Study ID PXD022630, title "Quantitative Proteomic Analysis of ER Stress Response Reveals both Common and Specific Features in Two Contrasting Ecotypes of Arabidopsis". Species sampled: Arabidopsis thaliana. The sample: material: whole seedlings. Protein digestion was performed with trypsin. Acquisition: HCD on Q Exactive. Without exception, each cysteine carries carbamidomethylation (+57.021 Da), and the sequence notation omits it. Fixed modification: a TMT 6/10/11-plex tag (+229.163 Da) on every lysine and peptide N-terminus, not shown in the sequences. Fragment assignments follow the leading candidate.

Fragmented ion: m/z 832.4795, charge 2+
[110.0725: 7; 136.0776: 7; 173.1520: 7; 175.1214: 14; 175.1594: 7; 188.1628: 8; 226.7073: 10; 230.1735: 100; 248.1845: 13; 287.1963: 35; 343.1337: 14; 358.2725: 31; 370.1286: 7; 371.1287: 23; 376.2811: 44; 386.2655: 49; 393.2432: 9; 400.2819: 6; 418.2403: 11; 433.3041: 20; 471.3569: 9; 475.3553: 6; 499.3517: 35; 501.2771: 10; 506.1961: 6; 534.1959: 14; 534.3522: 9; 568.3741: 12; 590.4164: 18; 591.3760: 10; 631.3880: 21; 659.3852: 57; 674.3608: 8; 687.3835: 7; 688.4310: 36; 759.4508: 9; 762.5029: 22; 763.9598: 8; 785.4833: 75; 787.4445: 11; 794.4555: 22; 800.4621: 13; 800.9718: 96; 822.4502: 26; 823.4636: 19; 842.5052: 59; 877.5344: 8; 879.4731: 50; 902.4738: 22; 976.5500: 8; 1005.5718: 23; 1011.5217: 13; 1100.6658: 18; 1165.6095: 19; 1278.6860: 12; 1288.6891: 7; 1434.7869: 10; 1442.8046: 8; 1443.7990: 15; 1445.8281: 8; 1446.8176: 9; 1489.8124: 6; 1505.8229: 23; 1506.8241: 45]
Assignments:
376.28	y1 +K
433.30	y2 +G
534.35	y3 +T
591.38	y4 +G
688.43	y5 +P
785.48	y6 +P
393.24	y6++
842.51	y7 +G
1005.57	y8 +Y
1165.61	y9 +C
1278.69	y10 +L
287.20	b1 +G
386.27	b2 +V
499.35	b3 +L
659.39	b4 +C
822.45	b5 +Y
879.47	b6 +G
358.27	a2
471.36	a3
631.39	a4
794.46	a5
136.08	immonium Y
230.17	intact tag
823.46	b5 iso1
Rank 1: GVLCYGPPGTGK, very high, 99%
PTMs: only the fixed ones
Chemical formula: C69[13C]8H124N16[15N]2O20S
Monoisotopic mass: 1662.9169 Da
Mass error: +16.5 ppm
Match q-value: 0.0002
Protein: 26S proteasome regulatory subunit 7 homolog A (RPT1A, Q9SSB5)
Observed mass: 1662.944 Da
Residues the ladder does not order: none